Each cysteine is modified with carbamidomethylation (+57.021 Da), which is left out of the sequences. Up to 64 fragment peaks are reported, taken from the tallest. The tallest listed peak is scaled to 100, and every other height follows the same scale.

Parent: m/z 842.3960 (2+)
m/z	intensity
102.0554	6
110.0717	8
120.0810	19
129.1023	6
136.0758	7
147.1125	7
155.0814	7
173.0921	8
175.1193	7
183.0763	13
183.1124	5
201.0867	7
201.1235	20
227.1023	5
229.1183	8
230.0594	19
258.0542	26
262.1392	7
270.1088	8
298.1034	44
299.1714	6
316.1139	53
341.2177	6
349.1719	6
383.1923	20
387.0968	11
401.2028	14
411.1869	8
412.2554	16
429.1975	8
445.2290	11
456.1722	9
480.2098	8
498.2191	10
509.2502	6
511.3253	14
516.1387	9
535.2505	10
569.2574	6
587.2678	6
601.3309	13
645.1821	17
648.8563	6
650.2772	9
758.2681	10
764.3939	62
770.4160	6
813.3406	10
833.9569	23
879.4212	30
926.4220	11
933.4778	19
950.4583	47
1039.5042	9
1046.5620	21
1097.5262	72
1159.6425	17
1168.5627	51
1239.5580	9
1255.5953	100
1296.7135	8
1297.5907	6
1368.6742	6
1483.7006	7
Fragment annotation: 1255.5953 y11 | 1097.5262 y9 | 764.3939 y6 | 316.1139 b3 | 1168.5627 y10 | 950.4583 y8 | 298.1034 b3-H2O | 879.4212 y7 | 201.1235 int(IS) | 120.0810 immonium F | 401.2028 a4 | 601.3309 y5 | 183.0763 b2-H2O | 445.2290 y4 | 498.2191 b5-H2O | 1239.5580 b11 | 229.1183 y2-H2O | 411.1869 b4-H2O | 173.0921 a2 | 429.1975 b4 | 201.0867 b2 | 1483.7006 y13 | 136.0758 immonium Y | 1368.6742 y12 | 569.2574 b6-H2O | 102.0554 a1 | 587.2678 b6 | 183.1124 int(IS-H2O)
Peptide: EADISAFADYRPTEV 0.99
Mods: none
Formula: C74H110N18O27
Theoretical neutral mass: 1682.7788 Da
Explained intensity: 62%
Source protein: Dihydrolipoyllysine-residue acetyltransferase component of pyruvate dehydrogenase complex, mitochondrial (DLAT, P10515)
Organism: Homo sapiens
Neutral mass: 1682.777 Da
Order not shown by the fragments: E1-A2, P12-V15

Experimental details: The sample derives from Homo sapiens. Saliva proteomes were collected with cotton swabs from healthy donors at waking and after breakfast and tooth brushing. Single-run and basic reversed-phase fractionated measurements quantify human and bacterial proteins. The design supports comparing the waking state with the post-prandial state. Experimental condition: material: saliva; clinical group: healthy; fraction: 5. Fragmentation | HCD.